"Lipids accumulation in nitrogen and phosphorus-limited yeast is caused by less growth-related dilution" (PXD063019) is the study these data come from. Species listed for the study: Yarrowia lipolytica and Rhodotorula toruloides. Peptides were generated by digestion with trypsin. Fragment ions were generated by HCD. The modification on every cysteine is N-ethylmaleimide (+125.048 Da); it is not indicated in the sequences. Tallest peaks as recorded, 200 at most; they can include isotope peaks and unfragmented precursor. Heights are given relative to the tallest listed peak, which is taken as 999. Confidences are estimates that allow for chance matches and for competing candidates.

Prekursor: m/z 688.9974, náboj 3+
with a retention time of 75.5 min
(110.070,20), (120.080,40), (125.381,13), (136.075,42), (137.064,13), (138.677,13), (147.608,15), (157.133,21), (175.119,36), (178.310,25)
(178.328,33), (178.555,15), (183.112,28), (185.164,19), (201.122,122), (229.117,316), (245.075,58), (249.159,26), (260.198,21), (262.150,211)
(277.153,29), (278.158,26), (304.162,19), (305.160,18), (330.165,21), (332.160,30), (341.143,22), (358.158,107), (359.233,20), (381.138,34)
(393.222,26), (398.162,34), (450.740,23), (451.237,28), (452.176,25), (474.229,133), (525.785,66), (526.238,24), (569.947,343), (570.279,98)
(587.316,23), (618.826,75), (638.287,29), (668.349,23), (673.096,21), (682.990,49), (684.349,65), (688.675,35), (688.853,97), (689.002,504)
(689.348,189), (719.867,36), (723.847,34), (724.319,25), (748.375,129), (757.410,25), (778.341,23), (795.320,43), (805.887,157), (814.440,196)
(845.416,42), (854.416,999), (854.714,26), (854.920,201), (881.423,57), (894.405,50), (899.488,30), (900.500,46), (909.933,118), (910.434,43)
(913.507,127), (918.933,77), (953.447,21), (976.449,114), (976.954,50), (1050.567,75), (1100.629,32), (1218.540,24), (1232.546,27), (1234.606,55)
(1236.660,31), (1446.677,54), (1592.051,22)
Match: LDEPDGAMWHVGGLLPDSR - 0.99
PTMs: none
Calculated monoisotopic mass: 2063.9735 Da
Share of listed intensity explained: 66%
Backbone bonds with an ion: 16 of 18
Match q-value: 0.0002
Stretches of unproven order: G13-L14, P16-D17
Fragment assignments: {"110.07": "imm H", "175.12": "y1", "201.12": "a2", "229.12": "b2", "245.08": "internal DE", "262.15": "y2", "330.17": "a3", "341.14": "internal PDGA", "358.16": "b3", "474.23": "y4", "525.79": "y10++", "569.95": "y16+++", "570.28": "y16+++ M+1", "587.32": "y5", "618.83": "y11++", "682.99": "prec-H2O+++", "684.35": "y12++", "719.87": "y13++", "748.38": "y14++", "757.41": "y7", "805.89": "y15++", "814.44": "y8", "845.42": "y16-H2O++", "854.42": "y16++", "854.92": "y16++ M+1", "909.93": "y17-H2O++", "910.43": "y17-H2O++ M+1", "913.51": "y9", "918.93": "y17++", "976.45": "y18++", "976.95": "y18++ M+1", "1050.57": "y10", "1236.66": "y11"}